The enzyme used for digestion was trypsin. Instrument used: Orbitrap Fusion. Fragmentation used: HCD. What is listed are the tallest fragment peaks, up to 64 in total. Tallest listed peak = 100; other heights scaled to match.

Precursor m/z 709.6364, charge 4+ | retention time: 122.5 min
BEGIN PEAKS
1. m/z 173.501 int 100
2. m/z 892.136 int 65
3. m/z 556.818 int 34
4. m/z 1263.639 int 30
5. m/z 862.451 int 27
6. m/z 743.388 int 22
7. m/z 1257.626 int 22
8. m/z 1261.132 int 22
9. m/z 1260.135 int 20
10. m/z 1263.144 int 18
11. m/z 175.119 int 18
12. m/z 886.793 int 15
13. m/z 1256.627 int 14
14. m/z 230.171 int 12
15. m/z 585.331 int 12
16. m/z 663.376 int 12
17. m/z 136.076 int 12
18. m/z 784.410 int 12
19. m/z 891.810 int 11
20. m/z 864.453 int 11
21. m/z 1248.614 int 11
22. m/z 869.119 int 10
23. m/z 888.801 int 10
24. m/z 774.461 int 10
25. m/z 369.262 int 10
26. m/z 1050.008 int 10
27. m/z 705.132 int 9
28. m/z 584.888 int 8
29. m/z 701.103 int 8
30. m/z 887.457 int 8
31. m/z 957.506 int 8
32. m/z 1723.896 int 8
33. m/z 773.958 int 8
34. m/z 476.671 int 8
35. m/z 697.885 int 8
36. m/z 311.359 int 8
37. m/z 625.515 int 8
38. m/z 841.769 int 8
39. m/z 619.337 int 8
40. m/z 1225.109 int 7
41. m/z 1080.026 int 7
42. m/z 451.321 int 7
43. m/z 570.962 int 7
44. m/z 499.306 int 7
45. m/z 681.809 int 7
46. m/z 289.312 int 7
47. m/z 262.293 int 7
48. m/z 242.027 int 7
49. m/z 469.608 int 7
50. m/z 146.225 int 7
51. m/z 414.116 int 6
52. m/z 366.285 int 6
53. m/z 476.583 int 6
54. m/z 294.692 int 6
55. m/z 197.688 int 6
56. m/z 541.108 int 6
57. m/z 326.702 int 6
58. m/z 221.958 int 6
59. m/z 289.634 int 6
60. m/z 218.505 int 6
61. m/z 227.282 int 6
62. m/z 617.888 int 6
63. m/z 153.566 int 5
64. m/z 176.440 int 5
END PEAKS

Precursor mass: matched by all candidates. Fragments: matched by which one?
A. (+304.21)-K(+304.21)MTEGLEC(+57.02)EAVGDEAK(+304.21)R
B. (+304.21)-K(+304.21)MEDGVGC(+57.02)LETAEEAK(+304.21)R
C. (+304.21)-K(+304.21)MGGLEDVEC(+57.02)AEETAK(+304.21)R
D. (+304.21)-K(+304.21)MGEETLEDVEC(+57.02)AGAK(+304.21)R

Candidate B.

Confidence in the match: firm
Identified fragments:
m/z 175.119: y1+
m/z 369.262: b1++
m/z 499.306: b3++
m/z 556.818: b4++
m/z 585.331: b5++
m/z 619.337: y8++
m/z 663.376: b7++
m/z 705.132: precursor-H2O++++
m/z 743.388: b8++
m/z 784.410: y11++
m/z 862.451: y13++
m/z 864.453: b10++
m/z 1050.008: y16++
m/z 1723.896: y13+